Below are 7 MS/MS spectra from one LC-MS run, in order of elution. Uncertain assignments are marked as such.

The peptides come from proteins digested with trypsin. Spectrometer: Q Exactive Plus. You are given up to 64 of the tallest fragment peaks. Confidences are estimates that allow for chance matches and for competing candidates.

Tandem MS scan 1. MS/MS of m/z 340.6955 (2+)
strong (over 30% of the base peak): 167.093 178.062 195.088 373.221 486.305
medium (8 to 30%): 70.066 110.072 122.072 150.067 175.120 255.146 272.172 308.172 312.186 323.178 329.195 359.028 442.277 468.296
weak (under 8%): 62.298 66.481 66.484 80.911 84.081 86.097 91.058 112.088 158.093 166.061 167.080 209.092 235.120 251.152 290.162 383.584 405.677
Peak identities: -
Candidate: not identified

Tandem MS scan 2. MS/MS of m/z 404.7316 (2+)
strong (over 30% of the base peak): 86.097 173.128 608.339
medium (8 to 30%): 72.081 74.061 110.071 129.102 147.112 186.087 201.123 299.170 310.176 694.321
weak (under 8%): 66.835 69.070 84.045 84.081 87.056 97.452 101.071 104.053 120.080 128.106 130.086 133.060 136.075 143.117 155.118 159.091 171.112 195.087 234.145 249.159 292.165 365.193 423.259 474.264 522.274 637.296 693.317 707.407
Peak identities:
| m/z | ion |
|---|---|
| 147.112 | y1 |
| 310.176 | y2 |
| 423.259 | y3 |
| 608.339 | y5 |
| 707.407 | y6 |
| 201.123 | b2 |
| 129.102 | y1-H2O |
| 130.086 | y1-NH3 |
| 292.165 | y2-H2O |
| 74.061 | a1 |
| 173.128 | a2 |
| 186.087 | GQ internal |
| 299.170 | GQL internal |
| 72.081 | imm(V) |
| 84.045 | imm(Q-NH3) |
| 84.081 | imm(K-NH3) |
| 86.097 | imm(L/I) |
| 101.071 | imm(Q) |
| 136.075 | imm(Y) |
Candidate: TVGQLYK, moderate, 80%; else something unlisted, very weak, 20%

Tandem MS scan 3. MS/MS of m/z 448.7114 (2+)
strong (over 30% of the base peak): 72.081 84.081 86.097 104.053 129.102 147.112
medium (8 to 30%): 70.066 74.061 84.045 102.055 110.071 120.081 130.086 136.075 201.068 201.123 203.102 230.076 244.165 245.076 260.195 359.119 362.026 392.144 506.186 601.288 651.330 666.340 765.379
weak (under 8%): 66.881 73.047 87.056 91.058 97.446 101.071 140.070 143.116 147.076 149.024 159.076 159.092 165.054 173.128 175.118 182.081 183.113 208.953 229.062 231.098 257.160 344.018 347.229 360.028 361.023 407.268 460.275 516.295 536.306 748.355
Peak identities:
| m/z | ion |
|---|---|
| 147.112 | y1 |
| 260.195 | y2 |
| 407.268 | y3 |
| 536.306 | y4 |
| 651.330 | y5 |
| 765.379 | y6 |
| 129.102 | y1-H2O |
| 130.086 | y1-NH3 |
| 748.355 | y6-NH3 |
| 229.062 | b2-NH3 |
| 230.076 | ND internal |
| 245.076 | DE internal |
| 359.119 | NDE internal |
| 392.144 | DEF internal |
| 506.186 | NDEF internal |
| 84.045 | imm(E-H2O) |
| 84.081 | imm(K-NH3) |
| 86.097 | imm(L/I) |
| 87.056 | imm(N) |
| 102.055 | imm(E) |
| 104.053 | imm(M) |
| 120.081 | imm(F) |
Candidate: MNDEFIK, very strong, 98%
Mods: none
Chemical formula: C39H61N9O13S
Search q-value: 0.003
Order not shown by the fragments: none

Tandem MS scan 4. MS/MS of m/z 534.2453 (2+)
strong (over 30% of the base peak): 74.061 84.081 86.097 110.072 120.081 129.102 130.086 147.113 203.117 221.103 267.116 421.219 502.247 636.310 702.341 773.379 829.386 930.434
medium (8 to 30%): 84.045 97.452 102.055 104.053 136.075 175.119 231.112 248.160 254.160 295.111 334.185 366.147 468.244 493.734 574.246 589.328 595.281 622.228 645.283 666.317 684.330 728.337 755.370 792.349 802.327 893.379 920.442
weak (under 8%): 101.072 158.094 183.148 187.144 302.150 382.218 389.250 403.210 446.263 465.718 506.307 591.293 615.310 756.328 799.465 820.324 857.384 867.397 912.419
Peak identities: -
Candidate: unknown

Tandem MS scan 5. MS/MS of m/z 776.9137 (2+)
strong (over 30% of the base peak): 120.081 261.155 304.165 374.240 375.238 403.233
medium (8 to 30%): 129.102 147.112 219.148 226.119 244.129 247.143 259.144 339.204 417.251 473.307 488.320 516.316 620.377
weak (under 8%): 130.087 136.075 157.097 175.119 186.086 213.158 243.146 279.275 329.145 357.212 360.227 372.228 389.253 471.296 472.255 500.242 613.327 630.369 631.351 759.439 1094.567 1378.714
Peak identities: -
Candidate: no peptide assigned

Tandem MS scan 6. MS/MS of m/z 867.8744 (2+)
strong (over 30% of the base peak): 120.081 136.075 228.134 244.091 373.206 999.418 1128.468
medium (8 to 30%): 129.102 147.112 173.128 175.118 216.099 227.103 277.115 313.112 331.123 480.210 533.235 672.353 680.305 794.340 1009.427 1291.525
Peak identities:
| m/z | ion |
|---|---|
| 147.112 | y1 |
| 373.206 | y3 |
| 533.235 | y4 |
| 680.305 | y5 |
| 999.418 | y8 |
| 1128.468 | y9 |
| 1291.525 | y10 |
| 228.134 | b2 |
| 129.102 | y1-H2O |
| 216.099 | NE-CO internal |
| 227.103 | PE internal |
| 244.091 | NE internal |
| 313.112 | NES-H2O internal |
| 331.123 | NES internal |
| 120.081 | imm(F) |
| 136.075 | imm(Y) |
Candidate: INESYEGFDFC[+57.0215]PEK, strong, 90%
Mods: carbamidomethylation on C11
Chemical formula: C77H107N17O27S
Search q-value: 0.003
Order not shown by the fragments: I1-N2, E3-S4, G7-D9, P12-E13

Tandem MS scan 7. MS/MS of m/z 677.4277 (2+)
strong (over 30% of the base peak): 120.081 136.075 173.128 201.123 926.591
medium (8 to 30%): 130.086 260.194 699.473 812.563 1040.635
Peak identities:
| m/z | ion |
|---|---|
| 260.194 | y2 |
| 699.473 | y6 |
| 812.563 | y7 |
| 926.591 | y8 |
| 1040.635 | y9 |
| 201.123 | b2 |
| 130.086 | y1-NH3 |
| 173.128 | a2 |
Candidate: SIINNIVNIILK, very strong, 99%
Mods: none
Chemical formula: C62H112N16O17
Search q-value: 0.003
Order not shown by the fragments: S1-I2, V7-I10, L11-K12